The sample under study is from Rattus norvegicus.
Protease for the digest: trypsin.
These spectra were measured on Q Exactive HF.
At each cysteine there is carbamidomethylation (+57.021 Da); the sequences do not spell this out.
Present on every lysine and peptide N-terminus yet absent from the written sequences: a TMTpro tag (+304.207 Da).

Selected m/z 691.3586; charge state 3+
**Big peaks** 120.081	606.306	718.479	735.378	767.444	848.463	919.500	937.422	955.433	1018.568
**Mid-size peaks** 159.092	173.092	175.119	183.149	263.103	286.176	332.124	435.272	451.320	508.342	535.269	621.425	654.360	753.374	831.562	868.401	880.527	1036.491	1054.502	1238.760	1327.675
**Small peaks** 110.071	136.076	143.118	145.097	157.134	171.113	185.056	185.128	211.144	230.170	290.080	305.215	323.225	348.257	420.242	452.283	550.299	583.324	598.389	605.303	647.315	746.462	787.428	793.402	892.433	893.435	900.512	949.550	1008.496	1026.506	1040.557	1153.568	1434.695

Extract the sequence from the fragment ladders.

The precursor sits at m/z 691.3586 with charge 3+, so the neutral mass is 2071.054 Da.

We read the y series from the C-terminus, starting from water plus a proton (19.018):
y1 175.119: +156.101 = R
y3 435.272: +260.153 = a gap that could be F + L/I
y4 550.299: +115.027 = D
y6 735.378: +185.079 = a gap that could be A + N, or G + Q
y7 848.463: +113.085 = L/I
y8 919.500: +71.037 = A
y9 1018.568: +99.068 = V
From the last y ion up to MH+: 1053.49 = an unassigned stretch

For the b series, read from the N-terminus and start from a proton (1.007):
b1 420.242: +419.235 = D with the terminal +304.21
b2 535.269: +115.027 = D
b3 606.306: +71.037 = A
b4 753.374: +147.068 = F
b5 868.401: +115.027 = D
b6 955.433: +87.032 = S
b7 1054.502: +99.069 = V
b8 1153.568: +99.066 = V

So far the sequence reads DDAFDSVVAL[gap 185.079]D[gap 260.153]R, with masses in place of the unread parts. Each L may be isoleucine.

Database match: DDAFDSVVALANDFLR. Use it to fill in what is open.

185.079: AN, 185.080 by calculation
260.153: FL, 260.152 by calculation
Whole peptide: calculated 2071.055 Da, measured 2071.054.

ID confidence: 0.99
Annotated peaks:
* 120.081 = immonium F
* 143.118 = int VA-CO
* 157.134 = int AL-CO
* 171.113 = int VA
* 175.119 = y1
* 185.128 = int AL
* 263.103 = int FD
* 286.176 = int SVV
* 305.215 = tag ion
* 420.242 = b1
* 435.272 = y3
* 535.269 = b2
* 550.299 = y4
* 606.306 = b3
* 647.315 = y5-NH3
* 735.378 = y6
* 753.374 = b4
* 848.463 = y7
* 868.401 = b5
* 919.500 = y8
* 937.422 = b6-H2O
* 955.433 = b6
* 1018.568 = y9
* 1026.506 = a7
* 1036.491 = b7-H2O
* 1054.502 = b7
* 1153.568 = b8